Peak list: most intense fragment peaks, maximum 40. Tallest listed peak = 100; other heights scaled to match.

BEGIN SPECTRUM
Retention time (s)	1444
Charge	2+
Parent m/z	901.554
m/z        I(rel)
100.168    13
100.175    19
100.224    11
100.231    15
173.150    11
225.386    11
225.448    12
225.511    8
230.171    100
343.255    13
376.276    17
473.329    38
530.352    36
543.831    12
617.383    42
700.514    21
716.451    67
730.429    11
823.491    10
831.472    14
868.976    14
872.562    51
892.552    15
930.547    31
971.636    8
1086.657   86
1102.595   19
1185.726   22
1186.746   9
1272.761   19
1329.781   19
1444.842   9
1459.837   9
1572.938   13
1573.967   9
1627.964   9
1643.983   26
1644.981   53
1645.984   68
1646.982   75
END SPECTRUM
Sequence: (+229.16)-LK(+229.16)GDVDVSGPK(+229.16)
Confidence in the match: 99%
Modified residues: a TMT 6/10/11-plex tag on the N-terminus, a TMT 6/10/11-plex tag on K2 and a TMT 6/10/11-plex tag on K11
Explained intensity: 61%
Bonds covered: 9 of 10
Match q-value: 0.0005
Protein match: Neuroblast differentiation-associated protein AHNAK (AHNAK, Q09666)
Residues: 3307-3317
Order not fixed by the main ion series: G3-D4
Peak labels: y1 +K(+229.16) (376.28), y2 +P (473.33), y3 +G (530.35), y4 +S (617.38), y5 +V (716.45), y6 +D (831.47), y7 +V (930.55), y9 +GD (1102.60), y10^2 +K(+229.16) (730.43), b1 +(+229.16)-L (343.26), b2 +K(+229.16) (700.51), b4 +GD (872.56), b5 +V (971.64), b6 +D (1086.66), b6^2 (543.83), b7 +V (1185.73), b8 +S (1272.76), b9 +G (1329.78), p-18^2 (892.55), cleaved tag (230.17)

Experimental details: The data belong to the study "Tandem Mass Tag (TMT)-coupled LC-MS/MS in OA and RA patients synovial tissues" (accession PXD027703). Origin (species): Homo sapiens. The protein sample was treated with trypsin for digestion. Note that the data were acquired on Q Exactive with HCD fragmentation.